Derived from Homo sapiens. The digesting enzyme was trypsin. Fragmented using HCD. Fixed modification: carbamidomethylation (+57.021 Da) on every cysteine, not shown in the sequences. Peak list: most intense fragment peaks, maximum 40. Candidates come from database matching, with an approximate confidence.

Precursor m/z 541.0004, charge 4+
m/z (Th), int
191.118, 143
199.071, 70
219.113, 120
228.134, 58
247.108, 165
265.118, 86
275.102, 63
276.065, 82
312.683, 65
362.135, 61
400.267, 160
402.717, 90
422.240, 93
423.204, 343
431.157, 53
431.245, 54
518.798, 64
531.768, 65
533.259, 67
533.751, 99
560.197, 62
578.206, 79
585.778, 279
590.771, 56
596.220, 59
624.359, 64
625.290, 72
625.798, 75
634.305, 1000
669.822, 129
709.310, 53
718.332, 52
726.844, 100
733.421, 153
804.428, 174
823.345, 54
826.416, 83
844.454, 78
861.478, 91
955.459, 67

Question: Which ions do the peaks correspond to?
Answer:
400.267 y3 +PRK
624.359 y5 +SH
312.683 y5++
826.416 y7 +SD
955.459 y8 +E
585.778 y10++ +SQ
634.305 y11++ +P
423.204 y11+++
669.822 y12++ +A
726.844 y13++ +N
596.220 b5
709.310 b6 +L
823.345 b7 +N
533.259 y9-H2O++
533.751 y9-NH3++
625.798 y11-NH3++
718.332 y13-NH3++
275.102 b2-H2O
362.135 b3-H2O
578.206 b5-H2O
265.118 a2
228.134 int LN

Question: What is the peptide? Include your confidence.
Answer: EYSSELNAPSQESDSHPRK (confidence 0.99)

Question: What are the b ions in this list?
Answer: b5, b6 and b7.

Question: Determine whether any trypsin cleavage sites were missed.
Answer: 1, on the C-terminal side of R18.